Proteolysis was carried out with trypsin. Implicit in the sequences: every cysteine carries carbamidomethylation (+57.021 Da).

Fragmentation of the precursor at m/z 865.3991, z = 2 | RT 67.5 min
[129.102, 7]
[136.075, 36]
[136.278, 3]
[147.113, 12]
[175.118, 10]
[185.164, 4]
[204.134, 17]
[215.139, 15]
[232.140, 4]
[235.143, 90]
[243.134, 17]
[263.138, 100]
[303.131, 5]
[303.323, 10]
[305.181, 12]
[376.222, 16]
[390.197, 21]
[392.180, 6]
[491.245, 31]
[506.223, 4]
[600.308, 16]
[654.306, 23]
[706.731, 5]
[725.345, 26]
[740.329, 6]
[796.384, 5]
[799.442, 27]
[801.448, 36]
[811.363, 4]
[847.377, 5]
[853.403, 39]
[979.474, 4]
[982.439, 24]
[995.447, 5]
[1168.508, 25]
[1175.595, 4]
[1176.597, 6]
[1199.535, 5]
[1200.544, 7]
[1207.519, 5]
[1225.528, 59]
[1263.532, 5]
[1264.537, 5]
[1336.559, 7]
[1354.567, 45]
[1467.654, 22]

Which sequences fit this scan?
YVIEGGEEGAAYTGEGK
Posterior probability: 99%

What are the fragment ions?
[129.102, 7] [y1-H2O]
[136.075, 36] [Y immonium]
[136.278, 3] [unknown]
[147.113, 12] [y1]
[175.118, 10] [unknown]
[185.164, 4] [unknown]
[204.134, 17] [y2]
[215.139, 15] [internal IE-CO]
[232.140, 4] [unknown]
[235.143, 90] [a2]
[243.134, 17] [internal IE]
[263.138, 100] [b2]
[303.131, 5] [unknown]
[303.323, 10] [unknown]
[305.181, 12] [unknown]
[376.222, 16] [b3]
[390.197, 21] [y4]
[392.180, 6] [unknown]
[491.245, 31] [y5]
[506.223, 4] [unknown]
[600.308, 16] [unknown]
[654.306, 23] [y6]
[706.731, 5] [unknown]
[725.345, 26] [y7]
[740.329, 6] [unknown]
[796.384, 5] [y8]
[799.442, 27] [unknown]
[801.448, 36] [unknown]
[811.363, 4] [unknown]
[847.377, 5] [unknown]
[853.403, 39] [y9]
[979.474, 4] [unknown]
[982.439, 24] [y10]
[995.447, 5] [unknown]
[1168.508, 25] [y12]
[1175.595, 4] [unknown]
[1176.597, 6] [unknown]
[1199.535, 5] [unknown]
[1200.544, 7] [unknown]
[1207.519, 5] [y13-H2O]
[1225.528, 59] [y13]
[1263.532, 5] [unknown]
[1264.537, 5] [unknown]
[1336.559, 7] [y14-H2O]
[1354.567, 45] [y14]
[1467.654, 22] [y15]

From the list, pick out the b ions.
b2 and b3.

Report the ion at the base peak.
m/z 263.138 is labelled b2, which refers to the first 2 residues (YV), charge 1+.

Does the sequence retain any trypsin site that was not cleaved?
None.

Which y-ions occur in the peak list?
y1, y2, y4, y5, y6, y7, y8, y9, y10, y12, y13, y14 and y15.